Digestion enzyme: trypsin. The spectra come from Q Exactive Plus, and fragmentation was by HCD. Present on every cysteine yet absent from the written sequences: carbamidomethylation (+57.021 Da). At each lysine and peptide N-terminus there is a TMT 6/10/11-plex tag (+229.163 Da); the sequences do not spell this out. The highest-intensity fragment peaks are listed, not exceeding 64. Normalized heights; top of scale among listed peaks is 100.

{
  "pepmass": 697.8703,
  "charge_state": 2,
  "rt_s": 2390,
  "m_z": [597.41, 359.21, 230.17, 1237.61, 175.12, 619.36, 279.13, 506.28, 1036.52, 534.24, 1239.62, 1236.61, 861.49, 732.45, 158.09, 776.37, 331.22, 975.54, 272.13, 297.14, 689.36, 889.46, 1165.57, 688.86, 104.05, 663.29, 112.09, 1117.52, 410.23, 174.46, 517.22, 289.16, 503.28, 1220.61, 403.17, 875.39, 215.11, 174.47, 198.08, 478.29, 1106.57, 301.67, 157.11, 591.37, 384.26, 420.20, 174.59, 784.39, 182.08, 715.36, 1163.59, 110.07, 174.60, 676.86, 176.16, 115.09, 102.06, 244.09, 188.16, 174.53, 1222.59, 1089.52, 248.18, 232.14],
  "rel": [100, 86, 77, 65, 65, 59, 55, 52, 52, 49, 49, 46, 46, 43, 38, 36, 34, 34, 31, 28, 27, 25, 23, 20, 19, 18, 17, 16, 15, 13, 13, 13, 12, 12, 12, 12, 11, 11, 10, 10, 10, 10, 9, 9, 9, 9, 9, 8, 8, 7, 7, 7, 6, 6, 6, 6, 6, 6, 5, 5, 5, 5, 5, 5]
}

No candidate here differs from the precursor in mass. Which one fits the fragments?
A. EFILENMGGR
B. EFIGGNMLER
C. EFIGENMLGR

A - EFILENMGGR. A count of matched b and y ions gives 17 for A, 8 for B and 10 for C.

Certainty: firm, 99%
Ions assigned:
- 359.21: b1
- 230.17: intact tag
- 175.12: y1
- 619.36: b3
- 506.28: b2
- 1036.52: y9
- 534.24: y5
- 861.49: b5
- 732.45: b4
- 158.09: y1-NH3
- 776.37: y7
- 331.22: a1
- 975.54: b6
- 272.13: y3-NH3
- 689.36: p-H2O²⁺ 13C
- 889.46: y8
- 688.86: p-H2O²⁺
- 104.05: Imm-M
- 663.29: y6
- 112.09: Imm-R-NH3
- 517.22: y5-NH3
- 289.16: y3
- 503.28: internal FILE
- 403.17: y4-NH3
- 215.11: y2-NH3
- 478.29: a2
- 1106.57: b7
- 157.11: y1-H2O
- 591.37: a3
- 420.20: y4
- 1163.59: b8
- 102.06: Imm-E
- 244.09: internal EN
- 232.14: y2